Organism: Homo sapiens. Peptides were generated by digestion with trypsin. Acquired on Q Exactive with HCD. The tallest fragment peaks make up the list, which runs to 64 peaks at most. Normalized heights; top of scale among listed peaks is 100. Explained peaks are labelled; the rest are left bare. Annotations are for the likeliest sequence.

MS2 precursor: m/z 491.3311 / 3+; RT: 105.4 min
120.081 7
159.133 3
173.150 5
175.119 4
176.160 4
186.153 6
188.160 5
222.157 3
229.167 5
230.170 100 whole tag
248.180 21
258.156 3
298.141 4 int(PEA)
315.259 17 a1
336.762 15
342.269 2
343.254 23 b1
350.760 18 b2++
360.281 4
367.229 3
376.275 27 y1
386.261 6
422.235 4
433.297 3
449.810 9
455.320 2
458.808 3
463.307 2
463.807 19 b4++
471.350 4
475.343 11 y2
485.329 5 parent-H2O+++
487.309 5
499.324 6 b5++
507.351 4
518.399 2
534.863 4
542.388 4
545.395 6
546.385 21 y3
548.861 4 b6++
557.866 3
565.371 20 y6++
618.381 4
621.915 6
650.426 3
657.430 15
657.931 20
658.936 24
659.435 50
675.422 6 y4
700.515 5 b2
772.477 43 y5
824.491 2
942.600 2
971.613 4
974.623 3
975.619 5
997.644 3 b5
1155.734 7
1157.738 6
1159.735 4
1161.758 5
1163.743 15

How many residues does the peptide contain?
7 residues in total.

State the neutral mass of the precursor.
Multiplying (m/z − 1.00728) by 3 gives a neutral mass of 1470.971 Da.

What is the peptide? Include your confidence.
[TMT6plex]-IK[TMT6plex]PEAVK[TMT6plex] (firm)